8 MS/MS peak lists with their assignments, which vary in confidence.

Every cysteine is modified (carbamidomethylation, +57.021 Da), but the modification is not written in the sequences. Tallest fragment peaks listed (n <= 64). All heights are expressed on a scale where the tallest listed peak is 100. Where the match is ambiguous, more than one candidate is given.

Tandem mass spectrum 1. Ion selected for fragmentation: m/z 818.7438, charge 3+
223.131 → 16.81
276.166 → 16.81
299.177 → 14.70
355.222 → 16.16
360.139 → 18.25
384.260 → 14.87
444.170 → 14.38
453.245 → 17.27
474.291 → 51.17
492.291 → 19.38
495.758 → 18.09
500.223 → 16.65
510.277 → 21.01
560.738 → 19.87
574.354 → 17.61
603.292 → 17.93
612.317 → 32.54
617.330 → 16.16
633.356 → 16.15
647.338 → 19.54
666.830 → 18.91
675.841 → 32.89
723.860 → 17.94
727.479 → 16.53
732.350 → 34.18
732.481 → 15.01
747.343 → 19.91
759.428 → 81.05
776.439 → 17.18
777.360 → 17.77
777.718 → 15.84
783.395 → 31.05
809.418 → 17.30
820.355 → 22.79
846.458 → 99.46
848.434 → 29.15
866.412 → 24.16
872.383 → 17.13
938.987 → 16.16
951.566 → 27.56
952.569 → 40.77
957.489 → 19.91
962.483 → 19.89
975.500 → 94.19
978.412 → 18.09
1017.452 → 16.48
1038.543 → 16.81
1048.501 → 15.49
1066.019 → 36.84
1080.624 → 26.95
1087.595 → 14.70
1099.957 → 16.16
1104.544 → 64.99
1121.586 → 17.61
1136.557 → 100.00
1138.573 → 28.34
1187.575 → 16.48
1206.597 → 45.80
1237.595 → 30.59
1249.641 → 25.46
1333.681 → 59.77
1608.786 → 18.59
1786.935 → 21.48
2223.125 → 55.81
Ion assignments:
- y4, 474.291
- y7 +DAV, 759.428
- y8 +S, 846.458
- y9 +E, 975.500
- y10 +E, 1104.544
- y11(2+) +T, 603.292
- y20, 2223.125
- b5, 444.170
- b11, 1136.557
- b12 +I, 1249.641
- b13(2+) +T, 675.841
- b15 +EE, 1608.786
- y9-H2O, 957.489
- y11-H2O, 1187.575
- b13-H2O(2+), 666.830
- int(TEE), 360.139
Call: GSSPDVHTLLEITEESDAVLVDK
Confidence: 0.90
Lower-ranked matches: none
PTMs: none
From protein: Caveolae-associated protein 1 (Cavin1, O54724)
Order not fixed by the main ion series: G1-S3, P4-D5, V6-E11, D17-V19, L20-K23

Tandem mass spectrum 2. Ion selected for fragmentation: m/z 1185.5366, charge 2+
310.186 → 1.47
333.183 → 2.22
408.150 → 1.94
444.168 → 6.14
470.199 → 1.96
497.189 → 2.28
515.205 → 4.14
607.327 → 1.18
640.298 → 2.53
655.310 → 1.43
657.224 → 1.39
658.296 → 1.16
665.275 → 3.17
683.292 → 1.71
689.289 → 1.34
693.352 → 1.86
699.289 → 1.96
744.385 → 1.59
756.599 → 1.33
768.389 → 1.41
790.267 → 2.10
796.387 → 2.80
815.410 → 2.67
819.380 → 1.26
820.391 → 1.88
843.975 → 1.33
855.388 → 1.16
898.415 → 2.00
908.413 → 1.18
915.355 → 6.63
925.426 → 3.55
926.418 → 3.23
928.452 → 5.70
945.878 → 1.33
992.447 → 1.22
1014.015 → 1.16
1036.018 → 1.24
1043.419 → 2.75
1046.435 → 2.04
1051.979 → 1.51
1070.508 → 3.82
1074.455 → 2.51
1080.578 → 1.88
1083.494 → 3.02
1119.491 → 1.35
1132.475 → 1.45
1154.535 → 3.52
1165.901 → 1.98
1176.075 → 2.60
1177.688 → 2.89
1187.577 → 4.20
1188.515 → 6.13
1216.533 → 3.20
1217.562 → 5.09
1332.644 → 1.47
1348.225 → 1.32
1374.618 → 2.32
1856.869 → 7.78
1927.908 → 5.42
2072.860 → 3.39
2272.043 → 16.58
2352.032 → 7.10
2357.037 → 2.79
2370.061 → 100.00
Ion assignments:
- y3 +ASR, 333.183
- y7, 819.380
- y10 +QGD, 1119.491
- y11 +P, 1216.533
- y17(2+), 928.452
- b5, 444.168
- b6 +A, 515.205
- b8 +PA, 683.292
- b9 +L, 796.387
- b10 +E, 925.426
- b12 +TQ, 1154.535
- y21-H2O(2+), 1083.494
- b6-H2O, 497.189
- b8-H2O, 665.275
- a9, 768.389
- prec, 2370.061
Call: ADDAAAPALETQPQGDEEDIASR
Confidence: 0.90
Lower-ranked matches: none
PTMs: none
From protein: SPARC-related modular calcium-binding protein 2 (Smoc2, Q8CD91)
Order not fixed by the main ion series: A1-A5, P7-A8, T11-Q12, Q14-D16, E17-I20, A21-R23

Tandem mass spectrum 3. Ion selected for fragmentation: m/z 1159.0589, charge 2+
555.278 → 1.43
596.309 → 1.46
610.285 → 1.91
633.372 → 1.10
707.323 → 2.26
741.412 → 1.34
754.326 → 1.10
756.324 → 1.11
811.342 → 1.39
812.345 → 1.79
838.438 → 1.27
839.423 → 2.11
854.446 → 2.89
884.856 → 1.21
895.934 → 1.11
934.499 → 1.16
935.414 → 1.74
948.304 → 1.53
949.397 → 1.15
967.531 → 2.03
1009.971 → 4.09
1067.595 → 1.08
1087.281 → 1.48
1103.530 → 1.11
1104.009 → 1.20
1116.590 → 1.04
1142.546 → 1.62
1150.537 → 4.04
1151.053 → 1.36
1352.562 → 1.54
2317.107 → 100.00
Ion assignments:
- y6, 754.326
- y7 +G, 811.342
- b7, 854.446
- b8 +I, 967.531
- prec-NH3(2+), 1150.537
- prec, 2317.107
Call: LWNNVNLIVTSDHGMTQCSK
Confidence: 0.60
Lower-ranked matches: something else (0.40)

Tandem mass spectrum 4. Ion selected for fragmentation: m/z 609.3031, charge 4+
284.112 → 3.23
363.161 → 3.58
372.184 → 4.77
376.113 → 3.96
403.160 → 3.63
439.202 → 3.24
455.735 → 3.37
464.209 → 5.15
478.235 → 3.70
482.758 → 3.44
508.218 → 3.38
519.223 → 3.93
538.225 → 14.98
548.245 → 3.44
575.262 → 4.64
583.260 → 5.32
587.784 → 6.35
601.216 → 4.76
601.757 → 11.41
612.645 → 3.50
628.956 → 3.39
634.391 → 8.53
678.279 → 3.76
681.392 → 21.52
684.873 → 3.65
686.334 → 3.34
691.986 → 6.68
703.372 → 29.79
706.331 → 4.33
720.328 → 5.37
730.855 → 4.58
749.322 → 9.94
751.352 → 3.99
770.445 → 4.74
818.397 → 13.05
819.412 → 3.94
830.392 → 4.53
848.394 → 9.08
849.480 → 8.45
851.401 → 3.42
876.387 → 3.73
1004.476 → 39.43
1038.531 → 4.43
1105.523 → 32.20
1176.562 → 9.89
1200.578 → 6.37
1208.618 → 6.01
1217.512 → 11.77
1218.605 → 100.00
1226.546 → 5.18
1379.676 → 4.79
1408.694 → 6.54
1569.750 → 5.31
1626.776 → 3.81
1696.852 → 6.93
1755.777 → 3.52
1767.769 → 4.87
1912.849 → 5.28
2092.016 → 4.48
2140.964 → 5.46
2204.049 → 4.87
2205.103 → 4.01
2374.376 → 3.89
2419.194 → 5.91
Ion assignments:
- y5, 634.391
- y8 +GGT, 849.480
- y13(2+), 681.392
- y16 +YGD, 1696.852
- y19 +EEH, 2092.016
- y20 +L, 2205.103
- b6-H2O, 720.328
Call: QTLEEHYGDKPVGMGGTFIVQK
Confidence: 0.90
Lower-ranked matches: none
PTMs: none
Order not fixed by the main ion series: Q1-T2, E4-H6, Y7-D9, K10-M14, G15-T17, F18-K22

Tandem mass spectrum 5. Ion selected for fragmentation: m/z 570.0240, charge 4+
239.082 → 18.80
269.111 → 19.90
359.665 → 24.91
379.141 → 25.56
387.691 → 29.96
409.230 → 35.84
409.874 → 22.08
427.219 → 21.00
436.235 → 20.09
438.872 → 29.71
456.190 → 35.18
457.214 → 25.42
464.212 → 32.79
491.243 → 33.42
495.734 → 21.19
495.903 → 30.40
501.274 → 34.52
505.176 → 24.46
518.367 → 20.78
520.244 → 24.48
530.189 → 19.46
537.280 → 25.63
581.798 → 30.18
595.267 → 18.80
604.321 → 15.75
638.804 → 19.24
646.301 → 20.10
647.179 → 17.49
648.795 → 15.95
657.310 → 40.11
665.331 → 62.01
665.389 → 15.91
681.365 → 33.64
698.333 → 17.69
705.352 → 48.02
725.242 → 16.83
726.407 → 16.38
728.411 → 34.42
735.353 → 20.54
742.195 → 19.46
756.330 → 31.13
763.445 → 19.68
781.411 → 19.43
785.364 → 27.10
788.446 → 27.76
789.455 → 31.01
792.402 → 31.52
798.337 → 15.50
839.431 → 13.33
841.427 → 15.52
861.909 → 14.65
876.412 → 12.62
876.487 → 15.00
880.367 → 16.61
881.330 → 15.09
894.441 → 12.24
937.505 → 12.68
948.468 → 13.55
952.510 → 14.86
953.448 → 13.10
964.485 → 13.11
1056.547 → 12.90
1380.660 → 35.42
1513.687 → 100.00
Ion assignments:
- y5, 537.280
- y6 +Q, 665.331
- y9 +AEV, 964.485
- b4, 501.274
- b10(2+), 657.310
- b12 +AE, 1513.687
- y5-NH3, 520.244
- y8-NH3, 876.412
- b10-NH3(2+), 648.795
- b14-H2O(2+), 861.909
Call: RSEKPNWDYHAEVQAFGSR
Confidence: 0.90
Lower-ranked matches: none
PTMs: none
From protein: Large ribosomal subunit protein mL44 (Mrpl44, Q9CY73)
Order not fixed by the main ion series: R1-K4, P5-H10, A11-E12, A15-R19

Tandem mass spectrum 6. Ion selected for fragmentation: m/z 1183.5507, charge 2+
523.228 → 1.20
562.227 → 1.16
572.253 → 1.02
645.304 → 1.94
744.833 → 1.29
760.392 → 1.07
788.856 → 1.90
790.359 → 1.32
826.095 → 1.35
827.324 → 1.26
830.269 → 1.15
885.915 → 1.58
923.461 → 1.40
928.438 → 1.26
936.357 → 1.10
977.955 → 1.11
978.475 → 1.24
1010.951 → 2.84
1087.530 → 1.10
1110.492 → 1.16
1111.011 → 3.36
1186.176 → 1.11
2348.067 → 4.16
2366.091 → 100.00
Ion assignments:
- y8, 760.392
- y9 +Y, 923.461
- y14(2+), 788.856
- b5, 523.228
- b18(2+), 1010.951
- b21(2+) +AGA, 1110.492
- y18-NH3(2+), 977.955
- b6-H2O, 562.227
- prec, 2366.091
Call: EAGHQGPLHQCDIYQSAQAGAK
Confidence: 0.90
Lower-ranked matches: none
PTMs: only the fixed ones
Order not fixed by the main ion series: E1-Q5, G6-L8, H9-I13, Q15-Q18, A19-A21

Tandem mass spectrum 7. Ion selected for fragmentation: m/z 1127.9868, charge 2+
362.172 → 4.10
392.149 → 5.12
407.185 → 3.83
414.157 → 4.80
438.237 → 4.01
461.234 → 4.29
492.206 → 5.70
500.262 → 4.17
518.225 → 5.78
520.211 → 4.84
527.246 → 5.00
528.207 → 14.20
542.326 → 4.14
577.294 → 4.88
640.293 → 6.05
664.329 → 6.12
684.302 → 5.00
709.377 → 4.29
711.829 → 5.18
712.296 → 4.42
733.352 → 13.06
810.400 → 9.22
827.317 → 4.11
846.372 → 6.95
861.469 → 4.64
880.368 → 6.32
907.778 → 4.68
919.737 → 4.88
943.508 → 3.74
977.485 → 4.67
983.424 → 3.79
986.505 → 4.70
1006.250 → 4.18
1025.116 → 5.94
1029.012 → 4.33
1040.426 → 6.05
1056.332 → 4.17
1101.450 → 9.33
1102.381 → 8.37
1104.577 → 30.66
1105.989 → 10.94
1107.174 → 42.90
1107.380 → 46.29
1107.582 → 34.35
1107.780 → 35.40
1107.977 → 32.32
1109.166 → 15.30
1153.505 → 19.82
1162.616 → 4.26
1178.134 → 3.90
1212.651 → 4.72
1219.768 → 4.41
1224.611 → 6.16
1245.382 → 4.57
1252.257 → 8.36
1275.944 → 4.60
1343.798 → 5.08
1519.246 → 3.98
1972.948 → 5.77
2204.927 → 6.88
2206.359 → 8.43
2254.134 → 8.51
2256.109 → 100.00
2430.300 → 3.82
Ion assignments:
- y6, 733.352
- y7 +M(+15.99), 880.368
- y8 +C, 1040.426
- y9 +L, 1153.505
- y13(2+), 846.372
- b3 +EDF, 392.149
Call: EDFATFDYILCM(+15.99)DESNLR
Confidence: 0.90
Lower-ranked matches: none
PTMs: oxidation on M12
From protein: Low molecular weight phosphotyrosine protein phosphatase (Acp1, Q9D358)
Order not fixed by the main ion series: E1-F3, A4-T5, F6-I9, D13-R18

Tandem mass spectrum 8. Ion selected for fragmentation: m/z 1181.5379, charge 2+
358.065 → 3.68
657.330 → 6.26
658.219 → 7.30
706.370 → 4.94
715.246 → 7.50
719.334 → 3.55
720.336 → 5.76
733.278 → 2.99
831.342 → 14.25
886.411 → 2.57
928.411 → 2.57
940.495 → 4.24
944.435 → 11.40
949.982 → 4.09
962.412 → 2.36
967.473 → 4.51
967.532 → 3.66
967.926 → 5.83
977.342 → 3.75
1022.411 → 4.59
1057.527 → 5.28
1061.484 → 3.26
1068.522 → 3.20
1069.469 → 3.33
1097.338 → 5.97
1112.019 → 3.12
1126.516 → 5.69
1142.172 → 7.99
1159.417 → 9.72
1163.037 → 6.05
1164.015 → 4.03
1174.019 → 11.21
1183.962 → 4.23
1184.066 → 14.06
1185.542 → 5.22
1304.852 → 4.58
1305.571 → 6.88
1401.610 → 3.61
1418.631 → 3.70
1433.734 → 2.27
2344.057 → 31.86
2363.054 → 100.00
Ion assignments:
- y6, 719.334
- y8 +NE, 962.412
- y9 +V, 1061.484
- y11 +ED, 1305.571
- y12 +I, 1418.631
- b8, 831.342
- b9 +L, 944.435
- b10 +I, 1057.527
- y12-NH3, 1401.610
- b6-NH3, 658.219
- b7-NH3, 715.246
Call: QQDSESGVLIEDVNEDDVQSR
Confidence: 0.90
Lower-ranked matches: none
PTMs: none
From protein: Membrane-spanning 4-domains, subfamily A, member 14 (Ms4a14, A0A087WSD2)
Order not fixed by the main ion series: Q1-V8, E11-D12, N14-E15, D16-R21

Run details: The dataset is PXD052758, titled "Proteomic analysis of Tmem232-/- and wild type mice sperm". The sample is from Mus musculus. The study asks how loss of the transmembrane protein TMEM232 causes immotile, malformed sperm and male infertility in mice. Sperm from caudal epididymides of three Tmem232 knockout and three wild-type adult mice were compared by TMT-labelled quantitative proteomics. Digestion of the proteins employed trypsin. Data acquired on timsTOF Pro. Processing: isotope clusters collapsed and converted to charge 1; other peaks left as measured.